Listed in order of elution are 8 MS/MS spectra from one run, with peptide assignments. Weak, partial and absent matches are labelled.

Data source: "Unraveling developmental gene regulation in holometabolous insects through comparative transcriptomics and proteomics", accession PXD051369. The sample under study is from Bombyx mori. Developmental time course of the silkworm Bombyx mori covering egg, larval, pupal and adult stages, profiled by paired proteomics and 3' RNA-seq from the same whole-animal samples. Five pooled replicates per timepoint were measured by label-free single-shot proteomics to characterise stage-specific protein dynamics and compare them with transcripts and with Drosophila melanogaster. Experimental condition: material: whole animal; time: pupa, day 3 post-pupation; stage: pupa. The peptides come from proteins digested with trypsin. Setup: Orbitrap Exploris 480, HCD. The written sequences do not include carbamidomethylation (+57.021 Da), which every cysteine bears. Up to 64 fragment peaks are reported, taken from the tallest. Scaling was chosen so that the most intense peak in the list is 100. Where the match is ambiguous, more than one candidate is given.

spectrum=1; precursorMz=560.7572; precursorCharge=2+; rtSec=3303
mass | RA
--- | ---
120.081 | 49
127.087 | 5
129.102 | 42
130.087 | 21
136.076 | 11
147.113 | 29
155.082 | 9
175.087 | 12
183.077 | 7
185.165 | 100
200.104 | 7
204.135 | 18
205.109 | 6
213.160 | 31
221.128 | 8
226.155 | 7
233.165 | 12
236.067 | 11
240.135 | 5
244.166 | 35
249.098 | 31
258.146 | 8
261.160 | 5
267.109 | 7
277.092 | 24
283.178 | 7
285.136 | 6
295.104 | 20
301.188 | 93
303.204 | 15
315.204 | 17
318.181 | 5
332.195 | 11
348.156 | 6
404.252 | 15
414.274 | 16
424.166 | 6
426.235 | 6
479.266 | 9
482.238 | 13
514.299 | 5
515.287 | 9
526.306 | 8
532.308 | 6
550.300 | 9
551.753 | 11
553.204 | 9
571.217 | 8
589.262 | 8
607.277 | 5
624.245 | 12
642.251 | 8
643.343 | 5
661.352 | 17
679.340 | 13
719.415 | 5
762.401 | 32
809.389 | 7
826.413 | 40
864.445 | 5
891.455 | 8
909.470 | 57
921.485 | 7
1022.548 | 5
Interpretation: [+42.0106]-DHFEAFGQK
Confidence: fairly confident
Residues whose order the peaks leave open: G7-Q8
Annotation: 147.113: y1, 332.195: y3, 479.266: y4, 240.135: y4²⁺, 550.300: y5, 679.340: y6, 826.413: y7, 482.238: y8²⁺, 295.104: b2, 571.217: b4, 642.251: b5, 129.102: y1-H2O, 130.087: y1-NH3, 258.146: y2-NH3, 809.389: y7-NH3, 277.092: b2-H2O, 424.166: b3-H2O, 553.204: b4-H2O, 624.245: b5-H2O, 267.109: a2, 551.753: prec-H2O²⁺, 348.156: int FEA, 120.081: imm F

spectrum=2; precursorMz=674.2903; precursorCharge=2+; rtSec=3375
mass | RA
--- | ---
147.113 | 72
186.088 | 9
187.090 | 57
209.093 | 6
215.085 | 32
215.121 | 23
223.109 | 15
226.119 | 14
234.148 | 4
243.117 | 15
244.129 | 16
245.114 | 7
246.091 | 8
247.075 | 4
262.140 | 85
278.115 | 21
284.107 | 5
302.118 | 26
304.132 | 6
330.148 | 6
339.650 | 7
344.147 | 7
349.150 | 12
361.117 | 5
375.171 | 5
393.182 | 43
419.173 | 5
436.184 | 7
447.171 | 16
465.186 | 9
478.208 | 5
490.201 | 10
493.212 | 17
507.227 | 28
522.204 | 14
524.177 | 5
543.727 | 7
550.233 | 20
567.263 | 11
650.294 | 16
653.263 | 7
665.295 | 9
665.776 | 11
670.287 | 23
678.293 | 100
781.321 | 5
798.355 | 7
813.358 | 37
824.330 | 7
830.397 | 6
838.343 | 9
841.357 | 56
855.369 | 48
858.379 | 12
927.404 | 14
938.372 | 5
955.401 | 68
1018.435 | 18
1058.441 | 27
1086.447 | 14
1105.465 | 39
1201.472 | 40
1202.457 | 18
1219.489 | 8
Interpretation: unknown

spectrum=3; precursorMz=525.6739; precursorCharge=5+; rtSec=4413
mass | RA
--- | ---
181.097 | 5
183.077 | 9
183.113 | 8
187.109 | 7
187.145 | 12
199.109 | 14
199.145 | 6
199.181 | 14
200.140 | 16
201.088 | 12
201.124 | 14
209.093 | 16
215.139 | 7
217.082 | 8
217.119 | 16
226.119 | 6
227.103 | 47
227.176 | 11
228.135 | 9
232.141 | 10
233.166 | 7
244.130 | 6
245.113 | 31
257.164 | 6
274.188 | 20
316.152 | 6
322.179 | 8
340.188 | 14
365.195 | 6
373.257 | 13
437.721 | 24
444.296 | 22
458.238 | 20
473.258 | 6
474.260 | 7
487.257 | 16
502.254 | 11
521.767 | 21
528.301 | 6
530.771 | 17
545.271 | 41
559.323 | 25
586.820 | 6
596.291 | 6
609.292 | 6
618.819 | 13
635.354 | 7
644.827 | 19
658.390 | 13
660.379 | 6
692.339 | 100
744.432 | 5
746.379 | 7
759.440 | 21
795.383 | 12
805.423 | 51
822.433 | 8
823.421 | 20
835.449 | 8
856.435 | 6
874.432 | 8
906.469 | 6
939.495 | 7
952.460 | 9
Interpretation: LNHHPFQVSIDVM[+15.9949]SDKTVDAVVR isolated at M+1
Confidence: confident
Residues whose order the peaks leave open: L1-N2, P5-F6, I10-D11, M13-K16, V22-R23
Annotation: 274.188: y2, 373.257: y3, 444.296: y4, 559.323: y5, 658.390: y6, 759.440: y7, 618.819: y11²⁺, 939.495: y17²⁺, 228.135: b2, 365.195: b3, 502.254: b4, 746.379: b6, 874.432: b7, 437.721: b7²⁺, 487.257: b8²⁺, 530.771: b9²⁺, 644.827: b11²⁺, 257.164: y2-NH3, 586.820: y11-CH4SO²⁺, 521.767: b9-H2O²⁺, 200.140: a2, 474.260: a4, 316.152: int SID

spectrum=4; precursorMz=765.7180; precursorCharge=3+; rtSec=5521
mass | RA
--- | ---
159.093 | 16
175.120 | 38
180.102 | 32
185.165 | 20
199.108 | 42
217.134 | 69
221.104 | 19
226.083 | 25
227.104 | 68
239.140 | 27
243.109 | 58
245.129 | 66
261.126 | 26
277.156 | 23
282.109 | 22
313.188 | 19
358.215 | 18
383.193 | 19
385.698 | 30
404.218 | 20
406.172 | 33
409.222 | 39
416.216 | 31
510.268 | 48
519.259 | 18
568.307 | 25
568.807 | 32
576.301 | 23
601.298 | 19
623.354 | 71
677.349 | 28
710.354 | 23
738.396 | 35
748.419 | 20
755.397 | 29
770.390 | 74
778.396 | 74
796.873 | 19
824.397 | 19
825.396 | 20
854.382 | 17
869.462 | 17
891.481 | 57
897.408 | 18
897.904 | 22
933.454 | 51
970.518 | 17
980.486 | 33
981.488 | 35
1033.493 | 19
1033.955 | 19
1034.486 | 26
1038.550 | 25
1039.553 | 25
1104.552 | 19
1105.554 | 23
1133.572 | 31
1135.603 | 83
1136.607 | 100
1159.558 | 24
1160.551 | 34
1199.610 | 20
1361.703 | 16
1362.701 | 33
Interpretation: HTTGILM[+15.9949]YPEPFITTTAAGEK isolated at M+1
Confidence: confident
Organism: Bombyx mori | Residues whose order the peaks leave open: H1-I5, P9-E10, T16-A17, G19-K21
Annotation: 404.218: y4, 576.301: y6, 677.349: y7, 778.396: y8, 891.481: y9, 1038.550: y10, 1135.603: y11, 568.307: y11²⁺, 1361.703: y13, 510.268: b5, 623.354: b6, 770.390: b7, 385.698: b7²⁺, 933.454: b8, 1159.558: b10, 981.488: b18²⁺, 221.104: b2-H2O, 358.215: int PFI, 568.807: y11²⁺ 13C, 1039.553: y10 13C, 1136.607: y11 13C, 1362.701: y13 13C

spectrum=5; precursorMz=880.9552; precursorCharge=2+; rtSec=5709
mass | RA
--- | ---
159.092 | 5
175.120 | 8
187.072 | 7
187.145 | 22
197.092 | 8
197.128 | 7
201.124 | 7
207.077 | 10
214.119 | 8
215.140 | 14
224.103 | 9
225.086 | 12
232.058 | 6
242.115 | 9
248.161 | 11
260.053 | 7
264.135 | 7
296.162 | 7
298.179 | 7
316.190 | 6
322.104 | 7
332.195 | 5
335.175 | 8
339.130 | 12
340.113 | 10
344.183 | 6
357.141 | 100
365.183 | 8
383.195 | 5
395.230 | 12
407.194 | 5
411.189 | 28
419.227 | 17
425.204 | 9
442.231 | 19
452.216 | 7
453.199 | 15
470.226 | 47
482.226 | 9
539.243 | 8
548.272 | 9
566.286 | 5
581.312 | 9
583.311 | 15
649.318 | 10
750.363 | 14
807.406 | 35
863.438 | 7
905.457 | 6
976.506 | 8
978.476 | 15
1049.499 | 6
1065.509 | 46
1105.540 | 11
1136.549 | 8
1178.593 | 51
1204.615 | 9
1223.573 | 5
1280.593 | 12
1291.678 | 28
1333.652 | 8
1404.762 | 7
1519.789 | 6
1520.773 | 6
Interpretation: [+42.0106]-QADIILSVETTESNAK
Confidence: tentative
Annotation: 332.195: y3, 419.227: y4, 548.272: y5, 649.318: y6, 750.363: y7, 978.476: y9, 1065.509: y10, 1178.593: y11, 1291.678: y12, 1404.762: y13, 1519.789: y14, 242.115: b2, 357.141: b3, 470.226: b4, 583.311: b5, 201.124: y2-NH3, 224.103: b2-H2O, 225.086: b2-NH3, 339.130: b3-H2O, 340.113: b3-NH3, 452.216: b4-H2O, 453.199: b4-NH3, 566.286: b5-NH3, 214.119: a2, 442.231: a4, 187.072: int AD

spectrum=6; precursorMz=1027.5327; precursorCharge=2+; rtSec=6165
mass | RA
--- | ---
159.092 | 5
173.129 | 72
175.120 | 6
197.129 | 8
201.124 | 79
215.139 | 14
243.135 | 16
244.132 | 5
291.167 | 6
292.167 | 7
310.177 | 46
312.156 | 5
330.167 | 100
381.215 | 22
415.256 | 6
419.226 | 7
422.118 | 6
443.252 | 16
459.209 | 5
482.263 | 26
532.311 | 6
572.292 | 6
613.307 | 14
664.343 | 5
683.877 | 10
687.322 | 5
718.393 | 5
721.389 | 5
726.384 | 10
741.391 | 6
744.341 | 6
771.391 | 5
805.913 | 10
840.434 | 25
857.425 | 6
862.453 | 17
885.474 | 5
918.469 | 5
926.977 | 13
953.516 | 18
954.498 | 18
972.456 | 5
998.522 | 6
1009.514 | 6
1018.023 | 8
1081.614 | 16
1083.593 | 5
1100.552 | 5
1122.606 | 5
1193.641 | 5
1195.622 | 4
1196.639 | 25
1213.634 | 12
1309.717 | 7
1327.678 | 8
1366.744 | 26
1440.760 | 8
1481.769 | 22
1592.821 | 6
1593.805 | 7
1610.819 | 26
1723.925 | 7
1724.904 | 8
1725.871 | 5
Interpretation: SLEIEDGLDKINLMTAYK isolated at M+1
Confidence: confident
Organism: Bombyx mori | Residues whose order the peaks leave open: S1-L2, Y17-K18
Annotation: 310.177: y2, 381.215: y3, 482.263: y4, 613.307: y5, 726.384: y6, 840.434: y7, 953.516: y8, 1081.614: y9, 1196.639: y10, 1309.717: y11, 1366.744: y12, 683.877: y12²⁺, 1481.769: y13, 741.391: y13²⁺, 1610.819: y14, 805.913: y14²⁺, 862.453: y15²⁺, 926.977: y16²⁺, 201.124: b2, 330.167: b3, 443.252: b4, 572.292: b5, 687.322: b6, 744.341: b7, 857.425: b8, 972.456: b9, 1100.552: b10, 1213.634: b11, 1327.678: b12, 664.343: b12²⁺, 1440.760: b13, 292.167: y2-H2O, 532.311: y9-H2O²⁺, 1592.821: y14-H2O, 1593.805: y14-NH3, 918.469: y16-NH3²⁺, 312.156: b3-H2O, 1195.622: b11-H2O, 1725.871: b16-H2O, 173.129: a2, 415.256: a4, 1018.023: prec-H2O²⁺, 215.139: int LE-CO, 243.135: int LE, 244.132: int DK

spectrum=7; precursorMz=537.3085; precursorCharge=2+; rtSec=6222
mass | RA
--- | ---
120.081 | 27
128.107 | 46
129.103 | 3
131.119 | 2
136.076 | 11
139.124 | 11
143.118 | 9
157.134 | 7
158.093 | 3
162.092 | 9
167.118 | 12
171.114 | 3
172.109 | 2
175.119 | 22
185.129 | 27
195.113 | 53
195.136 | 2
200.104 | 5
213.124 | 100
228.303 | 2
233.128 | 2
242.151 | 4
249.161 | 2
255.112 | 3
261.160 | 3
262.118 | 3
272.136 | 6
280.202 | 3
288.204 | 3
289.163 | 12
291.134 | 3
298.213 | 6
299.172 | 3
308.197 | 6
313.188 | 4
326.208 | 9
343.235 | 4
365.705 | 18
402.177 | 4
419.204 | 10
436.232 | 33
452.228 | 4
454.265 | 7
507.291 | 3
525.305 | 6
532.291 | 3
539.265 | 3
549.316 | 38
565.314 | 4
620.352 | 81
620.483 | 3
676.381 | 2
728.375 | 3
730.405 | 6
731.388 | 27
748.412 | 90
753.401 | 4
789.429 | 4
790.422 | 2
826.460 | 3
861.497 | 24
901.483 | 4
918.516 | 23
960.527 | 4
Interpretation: [+42.0106]-LGIQAIFNR
Confidence: fairly confident
Organism: Bombyx mori | Residues whose order the peaks leave open: none
Annotation: 175.119: y1, 289.163: y2, 436.232: y3, 549.316: y4, 620.352: y5, 748.412: y6, 861.497: y7, 918.516: y8, 213.124: b2, 326.208: b3, 454.265: b4, 525.305: b5, 158.093: y1-NH3, 272.136: y2-NH3, 419.204: y3-NH3, 532.291: y4-NH3, 731.388: y6-NH3, 901.483: y8-NH3, 195.113: b2-H2O, 308.197: b3-H2O, 507.291: b5-H2O, 128.107: a1, 185.129: a2, 298.213: a3, 143.118: int GI-CO, 171.114: int GI, 172.109: int QA-CO, 200.104: int QA, 242.151: int IQ, 261.160: int IF, 262.118: int FN, 299.172: int GIQ, 313.188: int IQA, 120.081: imm F

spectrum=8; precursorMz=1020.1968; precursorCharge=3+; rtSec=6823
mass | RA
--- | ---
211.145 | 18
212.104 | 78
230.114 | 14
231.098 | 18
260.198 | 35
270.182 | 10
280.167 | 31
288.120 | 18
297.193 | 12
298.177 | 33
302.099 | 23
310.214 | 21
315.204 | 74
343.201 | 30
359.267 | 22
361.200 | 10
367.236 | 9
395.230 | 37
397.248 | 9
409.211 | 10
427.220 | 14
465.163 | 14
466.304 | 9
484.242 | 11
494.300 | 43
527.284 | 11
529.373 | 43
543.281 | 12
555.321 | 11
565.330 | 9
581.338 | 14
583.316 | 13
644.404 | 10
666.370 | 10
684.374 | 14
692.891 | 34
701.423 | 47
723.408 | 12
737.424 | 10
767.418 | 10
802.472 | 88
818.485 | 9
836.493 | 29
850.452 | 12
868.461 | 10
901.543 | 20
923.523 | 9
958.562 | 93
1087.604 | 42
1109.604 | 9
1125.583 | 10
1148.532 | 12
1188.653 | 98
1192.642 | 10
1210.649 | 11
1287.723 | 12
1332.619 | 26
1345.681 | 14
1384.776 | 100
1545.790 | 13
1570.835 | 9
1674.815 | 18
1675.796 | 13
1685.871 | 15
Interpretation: ATGIPSPLVSWTYN[+0.9840]GEPVTEGVTGDGLVIK
Confidence: fairly confident
Residues whose order the peaks leave open: A1-G3, P5-S6, P7-L8, G15-E16, G26-L27, I29-K30
Annotation: 260.198: y2, 359.267: y3, 529.373: y5, 644.404: y6, 701.423: y7, 802.472: y8, 901.543: y9, 958.562: y10, 1087.604: y11, 1188.653: y12, 1287.723: y13, 1384.776: y14, 692.891: y14²⁺, 1570.835: y16, 1685.871: y17, 230.114: b3, 343.201: b4, 527.284: b6, 737.424: b8, 836.493: b9, 923.523: b10, 1109.604: b11, 1210.649: b12, 1674.815: b16, 684.374: y14-NH3²⁺, 212.104: b3-H2O, 818.485: b9-H2O, 1192.642: b12-H2O, 315.204: a4, 211.145: int IP, 231.098: int TE, 270.182: int GLV, 280.167: int IPS-H2O, 288.120: int TEG, 298.177: int IPS, 302.099: int N[+0.9840]GE, 310.214: int PLV, 395.230: int IPSP, 397.248: int SPLV, 427.220: int EPVT, 465.163: int YN[+0.9840]GE, 484.242: int PVTEG, 494.300: int PSPLV, 583.316: int PVTEGV